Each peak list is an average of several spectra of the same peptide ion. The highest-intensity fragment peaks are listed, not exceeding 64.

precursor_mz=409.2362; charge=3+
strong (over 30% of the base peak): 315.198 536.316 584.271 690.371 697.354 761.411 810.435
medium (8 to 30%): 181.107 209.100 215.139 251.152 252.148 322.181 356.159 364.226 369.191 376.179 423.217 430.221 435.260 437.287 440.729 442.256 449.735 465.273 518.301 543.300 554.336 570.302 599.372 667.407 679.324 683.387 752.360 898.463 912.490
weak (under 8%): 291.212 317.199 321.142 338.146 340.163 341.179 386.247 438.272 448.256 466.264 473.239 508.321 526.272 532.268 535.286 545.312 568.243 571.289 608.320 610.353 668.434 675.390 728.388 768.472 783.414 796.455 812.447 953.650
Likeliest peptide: TLIHAFLDPAK (confidence 0.99)
Modifications: none; Explained intensity: 48%; Order not fixed by the main ion series: T1-L2, P9-K11
Annotated peaks: 315.198: y3, 690.371: y6, 761.411: y7, 536.316: b5, 322.181: int(IHA), 430.221: y4, 518.301: b5-H2O, 465.273: b4, 364.226: int(LIH), 543.300: y5, 449.735: y8^2, 215.139: b2, 376.179: int(FLD), 898.463: y8, 683.387: b6, 435.260: int(LIHA), 440.729: y8-H2O^2, 526.272: y5-NH3, 473.239: int(FLDP), 796.455: b7, 508.321: a5, 768.472: a7

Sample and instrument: Sample from Zea mays. Fragmentation method: CID.